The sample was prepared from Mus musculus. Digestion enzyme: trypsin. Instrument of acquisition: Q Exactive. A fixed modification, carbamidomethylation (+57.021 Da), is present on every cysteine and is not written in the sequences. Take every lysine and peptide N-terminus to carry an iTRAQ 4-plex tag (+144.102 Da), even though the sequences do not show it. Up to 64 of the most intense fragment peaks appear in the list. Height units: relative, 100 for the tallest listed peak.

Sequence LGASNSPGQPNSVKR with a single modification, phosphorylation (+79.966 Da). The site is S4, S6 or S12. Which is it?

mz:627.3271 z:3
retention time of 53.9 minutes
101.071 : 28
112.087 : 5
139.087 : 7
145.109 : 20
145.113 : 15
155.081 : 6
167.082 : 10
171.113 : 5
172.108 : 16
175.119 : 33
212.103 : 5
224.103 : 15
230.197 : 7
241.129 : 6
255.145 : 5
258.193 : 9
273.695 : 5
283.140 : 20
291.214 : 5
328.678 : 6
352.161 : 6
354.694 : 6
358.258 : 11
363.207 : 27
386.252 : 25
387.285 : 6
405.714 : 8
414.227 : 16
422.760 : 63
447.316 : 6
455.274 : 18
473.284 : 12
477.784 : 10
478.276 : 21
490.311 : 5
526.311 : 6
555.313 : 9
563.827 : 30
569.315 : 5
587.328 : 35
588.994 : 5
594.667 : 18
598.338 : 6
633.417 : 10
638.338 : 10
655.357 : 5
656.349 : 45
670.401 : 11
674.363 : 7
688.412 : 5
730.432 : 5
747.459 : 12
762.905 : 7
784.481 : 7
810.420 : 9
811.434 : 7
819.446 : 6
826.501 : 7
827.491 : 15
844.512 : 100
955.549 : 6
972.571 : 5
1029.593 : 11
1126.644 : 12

The site is S6: LGASNS[+79.9663]PGQPNSVKR. Supporting ion data: b4 at 473.284 and b5 at 587.328. Fit: S6, not S4. ion(s): y6^2 at 422.760, y9^2 at 563.827 and y6 at 844.512 | fits: S6 | does not fit: S12.

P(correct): 99%
Annotation: 101.071 (imm. Q), 112.087 (imm. R-17), 145.109 (tag ion), 155.081 (PG internal), 175.119 (y1), 212.103 (PN internal), 230.197 (a1), 258.193 (b1), 273.695 (y3^2), 283.140 (PGQ internal), 358.258 (a3), 386.252 (b3), 422.760 (y6^2), 447.316 (y2), 455.274 (b4-18), 473.284 (b4), 477.784 (y7-18^2), 478.276 (y7-17^2), 555.313 (y9-17^2), 563.827 (y9^2), 569.315 (b5-18), 587.328 (b5), 594.667 (precursor-98^3), 598.338 (y10-98^2), 633.417 (y4), 655.357 (y11-98^2), 656.349 (b6-98), 670.401 (PNSVK internal), 730.432 (y5-17), 747.459 (y5), 762.905 (y14-98^2), 810.420 (b8-98), 826.501 (y6-18), 827.491 (y6-17), 844.512 (y6), 955.549 (y7-17), 972.571 (y7), 1029.593 (y8), 1126.644 (y9)